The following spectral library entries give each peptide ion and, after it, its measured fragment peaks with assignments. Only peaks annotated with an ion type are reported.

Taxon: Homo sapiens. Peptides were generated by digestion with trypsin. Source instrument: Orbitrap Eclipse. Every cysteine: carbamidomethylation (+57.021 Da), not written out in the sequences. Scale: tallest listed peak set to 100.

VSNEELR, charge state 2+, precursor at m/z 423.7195
86.096 : 56 (Imm-L/I);
87.055 : 7 (Imm-N);
102.055 : 5 (Imm-E);
159.113 : 18 (a2);
175.119 : 15 (y1);
187.107 : 7 (b2);
288.204 : 16 (y2);
417.250 : 11 (y3);
546.290 : 11 (y4);
643.310 : 5 (y5-NH3);
660.335 : 47 (y5);
729.360 : 8 (y6-H2O);
730.342 : 11 (y6-NH3);
747.369 : 100 (y6)
How sure: 99%